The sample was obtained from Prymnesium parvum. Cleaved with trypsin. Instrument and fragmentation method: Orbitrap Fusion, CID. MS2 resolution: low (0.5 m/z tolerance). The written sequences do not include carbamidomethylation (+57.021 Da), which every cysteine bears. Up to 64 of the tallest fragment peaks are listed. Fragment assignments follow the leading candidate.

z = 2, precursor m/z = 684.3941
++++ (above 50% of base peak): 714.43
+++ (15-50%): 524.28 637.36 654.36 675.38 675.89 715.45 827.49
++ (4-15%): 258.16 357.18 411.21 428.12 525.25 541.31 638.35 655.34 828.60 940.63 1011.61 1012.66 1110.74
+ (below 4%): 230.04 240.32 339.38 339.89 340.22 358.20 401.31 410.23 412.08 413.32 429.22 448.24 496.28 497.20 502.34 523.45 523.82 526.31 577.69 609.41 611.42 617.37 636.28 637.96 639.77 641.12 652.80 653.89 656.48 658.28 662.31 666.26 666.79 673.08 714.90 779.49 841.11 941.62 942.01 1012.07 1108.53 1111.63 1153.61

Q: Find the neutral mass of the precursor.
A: Applying (m/z − 1.00728) × 2 yields 1366.774 Da.

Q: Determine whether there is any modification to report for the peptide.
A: None.

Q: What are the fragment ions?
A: y4 (502.34) | y6 +PD (714.43) | y7 +I (827.49) | y8 +L (940.63) | y9 +A (1011.61) | y10 +V (1110.74) | b2 +QE (258.16) | b3 +V (357.18) | b4 +A (428.12) | b5 +L (541.31) | b6 +I (654.36) | b4-H2O (410.23) | b4-NH3 (411.21) | b5-NH3 (524.28) | b6-H2O (636.28) | b6-NH3 (637.36) | precursor-H2O++ (675.38) | b3 13C (358.20) | b4-NH3 13C (412.08) | b4 13C (429.22) | b5-NH3 13C (525.25) | b6 13C (655.34) | y7 13C (828.60) | y8 13C (941.62) | y10 13C (1111.63)

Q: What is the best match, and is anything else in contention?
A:
1. QEVALIPDTLLR: confident, 99%

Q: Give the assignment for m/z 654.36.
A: The ion b6 gives the peak at m/z 654.36; it corresponds to the first 6 residues (QEVALI), charge 1+.

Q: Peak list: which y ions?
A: y4, y6, y7, y8, y9 and y10.

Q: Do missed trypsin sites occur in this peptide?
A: No.